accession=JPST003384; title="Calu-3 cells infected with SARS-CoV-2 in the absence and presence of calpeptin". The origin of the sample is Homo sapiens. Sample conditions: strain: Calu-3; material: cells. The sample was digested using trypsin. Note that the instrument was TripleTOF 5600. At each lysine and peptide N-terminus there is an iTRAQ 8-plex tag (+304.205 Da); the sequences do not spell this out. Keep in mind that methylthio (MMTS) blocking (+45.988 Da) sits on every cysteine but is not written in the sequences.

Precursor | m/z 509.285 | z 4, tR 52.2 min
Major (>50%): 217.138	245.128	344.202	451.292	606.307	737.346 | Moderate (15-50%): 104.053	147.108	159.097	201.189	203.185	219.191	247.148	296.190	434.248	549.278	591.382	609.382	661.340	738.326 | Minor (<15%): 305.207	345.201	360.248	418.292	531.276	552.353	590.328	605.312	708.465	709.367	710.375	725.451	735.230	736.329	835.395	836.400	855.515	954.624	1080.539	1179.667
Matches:
- EDGMVPFVFVGTK (very strong)
Modifications: only the fixed ones
Molecular formula: C80[13C]14H148N20[15N]2O25S
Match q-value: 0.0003
Source protein: RNA-binding protein FXR1 (FXR1, P51114)
Residues: 329-341
Organism: Homo sapiens
Observed mass: 2033.111 Da
Order taken from the database: P6-F7, T12-K13
Peak assignments: 737.346 b4, 606.307 b3, 549.278 b2, 609.382 y3, 296.190 y3-H2O 2+, 104.053 immonium M, 591.382 y3-H2O, 434.248 b1, 531.276 b2-H2O, 552.353 y2, 590.328 int. PFVFV, 708.465 y4, 855.515 y5, 836.400 b5, 1080.539 b7